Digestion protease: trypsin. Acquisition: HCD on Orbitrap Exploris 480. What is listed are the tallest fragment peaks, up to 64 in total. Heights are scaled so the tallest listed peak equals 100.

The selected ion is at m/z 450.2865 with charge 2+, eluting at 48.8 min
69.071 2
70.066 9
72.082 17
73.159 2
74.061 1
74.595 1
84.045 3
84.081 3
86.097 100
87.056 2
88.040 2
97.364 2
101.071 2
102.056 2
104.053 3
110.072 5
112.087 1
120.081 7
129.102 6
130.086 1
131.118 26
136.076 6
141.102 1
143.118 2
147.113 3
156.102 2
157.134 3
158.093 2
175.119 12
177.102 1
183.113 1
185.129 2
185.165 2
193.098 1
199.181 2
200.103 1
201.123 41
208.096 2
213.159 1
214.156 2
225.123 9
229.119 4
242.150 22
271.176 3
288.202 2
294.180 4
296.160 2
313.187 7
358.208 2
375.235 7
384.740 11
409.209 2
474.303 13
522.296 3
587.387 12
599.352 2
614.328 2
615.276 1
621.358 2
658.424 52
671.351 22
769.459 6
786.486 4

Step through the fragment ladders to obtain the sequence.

The precursor, m/z 450.2865 with charge state 2+, has neutral mass 898.558 Da.

Beginning at water plus a proton (19.018), read the y ions from the C-terminus:
y1 175.119: +156.101 = R
y2 288.202: +113.083 = L/I
y3 375.235: +87.033 = S
y4 474.303: +99.068 = V
y5 587.387: +113.084 = L/I
y6 658.424: +71.037 = A
y7 786.486: +128.062 = Q
What is left from the last y ion to MH+: 113.08 = L/I

b series, read from the N-terminus, starting from a proton (1.007):
b2 242.150: +241.143 = a gap consistent with L/I + Q
b3 313.187: +71.037 = A

So the match is LQAIVSLR, and its mass works out to 898.560 Da. Telling L from I takes more than these masses.

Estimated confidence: confident, 99%
Peaks accounted for: 72.082 [immonium V], 84.045 [immonium Q-17], 86.097 [immonium L/I], 101.071 [immonium Q], 112.087 [immonium R-17], 157.134 [internal AI-28], 158.093 [y1-17], 175.119 [y1], 183.113 [internal SL-18], 185.129 [internal AI], 185.165 [internal IV-28], 200.103 [internal QA], 201.123 [internal SL], 213.159 [internal IV], 214.156 [a2], 225.123 [b2-17], 242.150 [b2], 271.176 [y2-17], 288.202 [y2], 296.160 [b3-17], 313.187 [b3], 358.208 [y3-17], 375.235 [y3], 384.740 [y7-18^2], 474.303 [y4], 587.387 [y5], 658.424 [y6], 769.459 [y7-17], 786.486 [y7]
Likely interfering peptide: AKDGDQIVIDFK, 3+, precursor 450.24. Ions: 147.113 [y1], 294.180 [y2], 409.209 [y3], 522.296 [y4], 615.276 [b6], 621.358 [y5]